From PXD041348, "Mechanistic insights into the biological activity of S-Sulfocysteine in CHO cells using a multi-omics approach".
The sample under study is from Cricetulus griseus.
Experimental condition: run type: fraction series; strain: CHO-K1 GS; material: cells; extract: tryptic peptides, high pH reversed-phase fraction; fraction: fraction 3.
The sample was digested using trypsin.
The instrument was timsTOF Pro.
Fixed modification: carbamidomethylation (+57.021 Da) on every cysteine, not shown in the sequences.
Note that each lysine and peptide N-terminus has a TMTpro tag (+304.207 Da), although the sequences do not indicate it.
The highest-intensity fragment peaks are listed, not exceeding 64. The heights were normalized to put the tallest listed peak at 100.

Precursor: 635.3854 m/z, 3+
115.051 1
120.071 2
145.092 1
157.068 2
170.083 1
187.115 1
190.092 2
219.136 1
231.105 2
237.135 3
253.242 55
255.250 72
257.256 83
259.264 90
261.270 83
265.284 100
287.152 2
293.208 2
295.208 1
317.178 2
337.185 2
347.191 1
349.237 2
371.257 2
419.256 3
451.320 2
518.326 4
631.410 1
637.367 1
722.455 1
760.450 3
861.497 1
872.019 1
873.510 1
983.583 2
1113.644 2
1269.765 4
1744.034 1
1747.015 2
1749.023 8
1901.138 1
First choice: NVIETCKK
Match probability: 0.90
PTMs: only the fixed ones | Error: -2.0 ppm | Neutral mass: 1903.134 Da | Order taken from the database: C6-K7
Peak assignments: 419.256 = b1, 451.320 = y1, 518.326 = b2, 631.410 = b3, 637.367 = y5²⁺, 760.450 = b4, 861.497 = b5